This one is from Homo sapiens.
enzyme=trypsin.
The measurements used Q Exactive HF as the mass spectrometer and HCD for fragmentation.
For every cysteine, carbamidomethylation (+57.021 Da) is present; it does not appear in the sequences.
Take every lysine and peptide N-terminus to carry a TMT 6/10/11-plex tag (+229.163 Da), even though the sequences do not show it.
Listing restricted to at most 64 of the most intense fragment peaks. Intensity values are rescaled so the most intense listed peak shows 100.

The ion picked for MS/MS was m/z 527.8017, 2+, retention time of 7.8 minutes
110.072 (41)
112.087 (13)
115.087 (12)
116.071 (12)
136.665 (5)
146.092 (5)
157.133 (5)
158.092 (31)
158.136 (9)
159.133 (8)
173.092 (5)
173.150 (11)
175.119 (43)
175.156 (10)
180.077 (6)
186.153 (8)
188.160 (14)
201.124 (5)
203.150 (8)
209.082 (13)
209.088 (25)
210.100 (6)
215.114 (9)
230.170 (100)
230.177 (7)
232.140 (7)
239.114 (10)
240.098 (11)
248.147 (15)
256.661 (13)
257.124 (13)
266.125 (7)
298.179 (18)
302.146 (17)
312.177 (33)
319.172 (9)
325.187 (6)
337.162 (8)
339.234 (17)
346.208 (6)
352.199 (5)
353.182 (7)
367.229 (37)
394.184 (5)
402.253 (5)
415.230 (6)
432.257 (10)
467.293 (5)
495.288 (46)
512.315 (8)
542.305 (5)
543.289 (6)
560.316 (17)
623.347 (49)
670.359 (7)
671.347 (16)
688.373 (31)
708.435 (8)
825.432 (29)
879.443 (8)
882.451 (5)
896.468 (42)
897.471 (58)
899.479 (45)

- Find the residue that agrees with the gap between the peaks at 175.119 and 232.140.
  That is a gap of 57.021, so it matches glycine (G) (residue mass 57.021).

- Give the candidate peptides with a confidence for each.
  HQQISGR
ID confidence: confident, 99%

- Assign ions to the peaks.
  175.119 = y1 +R; 232.140 = y2 +G; 319.172 = y3 +S; 432.257 = y4 +I; 560.316 = y5 +Q; 688.373 = y6 +Q; 367.229 = b1 +H; 495.288 = b2 +Q; 623.347 = b3 +Q; 158.092 = y1-NH3; 215.114 = y2-NH3; 302.146 = y3-NH3; 415.230 = y4-NH3; 542.305 = y5-H2O; 543.289 = y5-NH3; 670.359 = y6-H2O; 671.347 = y6-NH3; 339.234 = a1; 467.293 = a2; 110.072 = H immonium; 112.087 = R-NH3 immonium; 230.170 = intact tag

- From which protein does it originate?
  Intersectin-2 (ITSN2, Q9NZM3), residues 502 to 508.

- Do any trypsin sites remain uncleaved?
  No, none.

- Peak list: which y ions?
  y1, y2, y3, y4, y5 and y6.

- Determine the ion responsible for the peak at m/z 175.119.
  m/z 175.119 is y1: the last residue (R), charge 1+.